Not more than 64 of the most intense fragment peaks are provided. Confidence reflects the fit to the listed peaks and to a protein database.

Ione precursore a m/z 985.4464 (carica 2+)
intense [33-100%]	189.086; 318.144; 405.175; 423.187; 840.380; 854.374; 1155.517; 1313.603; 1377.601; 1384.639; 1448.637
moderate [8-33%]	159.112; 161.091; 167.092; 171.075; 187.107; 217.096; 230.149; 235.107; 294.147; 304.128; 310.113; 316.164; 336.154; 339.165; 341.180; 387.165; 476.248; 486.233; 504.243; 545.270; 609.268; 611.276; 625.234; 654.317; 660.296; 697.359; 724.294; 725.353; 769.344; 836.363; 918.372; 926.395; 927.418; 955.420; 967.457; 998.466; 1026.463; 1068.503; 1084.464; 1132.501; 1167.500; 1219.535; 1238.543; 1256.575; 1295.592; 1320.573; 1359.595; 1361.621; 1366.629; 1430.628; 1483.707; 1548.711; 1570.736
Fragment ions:
  294.15 y(2)+
  609.27 y(4)+
  724.29 y(5)+
  918.37 y(6)+
  1132.50 y(8)+
  1219.54 y(9)+
  1320.57 y(10)+
  1377.60 y(11)+
  1448.64 y(12)+
  189.09 b(2)+
  336.15 b(3)+
  423.19 b(4)+
  1361.62 b(13)+
  230.15 y(2)-CH4SO+
  545.27 y(4)-CH4SO+
  660.30 y(5)-CH4SO+
  854.37 y(6)-CH4SO+
  967.46 y(7)-CH4SO+
  1068.50 y(8)-CH4SO+
  1313.60 y(11)-CH4SO+
  1359.60 y(11)-H2O+
  1384.64 y(12)-CH4SO+
  1430.63 y(12)-H2O+
  1483.71 y(13)-CH4SO+
  1570.74 y(14)-CH4SO+
  171.08 b(2)-H2O+
  318.14 b(3)-H2O+
  405.18 b(4)-H2O+
  504.24 b(5)-H2O+
  161.09 a(2)+
  625.23 internal-H[Carbamidomethyl]DWE
Matches:
  STFSVAGTSTLH[Carbamidomethyl]DWEM[Oxidation]K: 70%
  STFSVAGTSTLH[Carbamidomethyl]DW[Oxidation]EMK: 20%
The fragments leave the site open.
Protein: Lipid/polyisoprenoid-binding YceI-like domain-containing protein (Fjoh_1780, A5FJ04) | Position in protein: 37-53 | Taxon: Flavobacterium johnsoniae | Measured neutral mass: 1968.878 Da

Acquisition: The sample derives from Flavobacterium johnsoniae UW101. Conditions of this sample: strain: UW101; material: soluble fraction; extract: SDS-PAGE gel bands, trypsin digest. Proteins were subjected to digestion with trypsin. The data come from Orbitrap Fusion Lumos.